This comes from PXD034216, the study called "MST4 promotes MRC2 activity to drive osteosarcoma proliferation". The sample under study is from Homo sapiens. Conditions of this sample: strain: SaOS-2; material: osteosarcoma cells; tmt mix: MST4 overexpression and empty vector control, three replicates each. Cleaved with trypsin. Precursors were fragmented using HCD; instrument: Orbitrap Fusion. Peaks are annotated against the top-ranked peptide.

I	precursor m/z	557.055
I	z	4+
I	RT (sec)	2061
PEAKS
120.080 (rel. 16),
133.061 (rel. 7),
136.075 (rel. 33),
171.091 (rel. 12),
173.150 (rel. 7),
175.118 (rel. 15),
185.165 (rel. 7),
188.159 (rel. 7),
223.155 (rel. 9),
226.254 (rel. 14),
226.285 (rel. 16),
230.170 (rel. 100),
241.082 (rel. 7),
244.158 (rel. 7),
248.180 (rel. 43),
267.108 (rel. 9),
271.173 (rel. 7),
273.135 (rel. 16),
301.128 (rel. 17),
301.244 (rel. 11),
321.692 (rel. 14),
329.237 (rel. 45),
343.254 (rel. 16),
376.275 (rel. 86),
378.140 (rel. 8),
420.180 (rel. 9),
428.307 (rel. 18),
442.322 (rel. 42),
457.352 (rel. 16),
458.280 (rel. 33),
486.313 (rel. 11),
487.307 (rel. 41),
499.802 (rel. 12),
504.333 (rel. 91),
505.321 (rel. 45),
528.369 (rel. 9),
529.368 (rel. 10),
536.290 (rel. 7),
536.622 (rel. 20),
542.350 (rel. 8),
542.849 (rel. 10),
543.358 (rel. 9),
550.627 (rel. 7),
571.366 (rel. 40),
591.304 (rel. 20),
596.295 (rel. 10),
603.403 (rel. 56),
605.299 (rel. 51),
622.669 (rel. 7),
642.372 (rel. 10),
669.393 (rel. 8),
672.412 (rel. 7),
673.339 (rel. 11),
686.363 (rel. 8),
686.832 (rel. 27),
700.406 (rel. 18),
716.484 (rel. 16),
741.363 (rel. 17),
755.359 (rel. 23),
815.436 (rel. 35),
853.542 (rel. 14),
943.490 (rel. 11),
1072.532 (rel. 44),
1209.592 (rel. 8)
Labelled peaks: 376.275 y1, 504.333 y2, 603.403 y3, 716.484 y4, 853.542 y5, 329.237 b1, 442.322 b2, 571.366 b3, 700.406 b4, 815.436 b5, 943.490 b6, 1072.532 b7, 1209.592 b8, 605.299 b8²⁺, 686.832 b9²⁺, 755.359 b10²⁺, 487.307 y2-NH3, 244.158 y2-NH3²⁺, 596.295 b8-H2O²⁺, 301.244 a1, 672.412 a4, 267.108 EH internal, 273.135 HY-CO internal, 301.128 HY internal, 136.075 Imm-Y, 230.170 tag ion
Ranked matches:
1. [TMT6plex]-VLEEN[Deamidated]QEHYHIVQK[TMT6plex], probability 0.98
PTMs: a TMT 6/10/11-plex tag on the N-terminus, deamidation on N5 and a TMT 6/10/11-plex tag on K14
Elemental formula: C94[13C]8H159N23[15N]2O30
Theoretical neutral mass: 2224.1894 Da
Share of listed intensity explained: 63%
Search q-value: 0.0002
Protein match: Nuclear pore complex protein Nup107 (NUP107, P57740)
Location: 504-517
Order not fixed by the main ion series: none